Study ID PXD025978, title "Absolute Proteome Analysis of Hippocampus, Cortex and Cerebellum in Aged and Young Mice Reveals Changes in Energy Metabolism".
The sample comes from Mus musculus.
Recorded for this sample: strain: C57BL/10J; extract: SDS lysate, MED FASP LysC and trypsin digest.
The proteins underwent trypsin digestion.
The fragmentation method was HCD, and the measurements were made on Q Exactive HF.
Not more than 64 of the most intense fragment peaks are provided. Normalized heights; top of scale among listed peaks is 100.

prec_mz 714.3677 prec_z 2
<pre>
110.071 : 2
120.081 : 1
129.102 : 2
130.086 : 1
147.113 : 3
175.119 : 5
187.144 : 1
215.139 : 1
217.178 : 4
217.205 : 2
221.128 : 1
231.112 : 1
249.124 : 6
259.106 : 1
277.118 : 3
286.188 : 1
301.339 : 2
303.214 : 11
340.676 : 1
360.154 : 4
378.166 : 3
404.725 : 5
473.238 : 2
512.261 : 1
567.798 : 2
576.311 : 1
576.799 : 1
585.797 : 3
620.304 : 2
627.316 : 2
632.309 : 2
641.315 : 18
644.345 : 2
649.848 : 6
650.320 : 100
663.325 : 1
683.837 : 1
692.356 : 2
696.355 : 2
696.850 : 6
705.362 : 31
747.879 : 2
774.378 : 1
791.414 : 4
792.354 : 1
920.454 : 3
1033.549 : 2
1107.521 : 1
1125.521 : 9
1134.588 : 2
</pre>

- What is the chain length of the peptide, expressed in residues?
  Number of residues: 11.

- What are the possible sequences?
  1) EFTLEFSRDRK (0.99)

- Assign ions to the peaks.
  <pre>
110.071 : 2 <none>
120.081 : 1 <immonium F>
129.102 : 2 <y1-H2O>
130.086 : 1 <y1-NH3>
147.113 : 3 <y1>
175.119 : 5 <none>
187.144 : 1 <internal-TL-CO>
215.139 : 1 <internal-TL>
217.178 : 4 <none>
217.205 : 2 <none>
221.128 : 1 <none>
231.112 : 1 <none>
249.124 : 6 <a2>
259.106 : 1 <b2-H2O>
277.118 : 3 <b2>
286.188 : 1 <y2-NH3>
301.339 : 2 <none>
303.214 : 11 <y2>
340.676 : 1 <none>
360.154 : 4 <b3-H2O>
378.166 : 3 <b3>
404.725 : 5 <y6++>
473.238 : 2 <b4-H2O>
512.261 : 1 <none>
567.798 : 2 <y9-NH3++>
576.311 : 1 <y9++>
576.799 : 1 <none>
585.797 : 3 <none>
620.304 : 2 <none>
627.316 : 2 <none>
632.309 : 2 <b10-H2O++>
641.315 : 18 <b10++>
644.345 : 2 <y5-NH3>
649.848 : 6 <y10++>
650.320 : 100 <none>
663.325 : 1 <none>
683.837 : 1 <none>
692.356 : 2 <none>
696.355 : 2 <none>
696.850 : 6 <none>
705.362 : 31 <parent-H2O++>
747.879 : 2 <none>
774.378 : 1 <none>
791.414 : 4 <y6-NH3>
792.354 : 1 <none>
920.454 : 3 <y7-NH3>
1033.549 : 2 <y8-NH3>
1107.521 : 1 <b9-H2O>
1125.521 : 9 <b9>
1134.588 : 2 <y9-NH3>
</pre>

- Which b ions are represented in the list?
  b2, b3, b9 and b10.

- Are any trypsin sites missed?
  Cleavage was missed after R8 and R10, for a total of 2.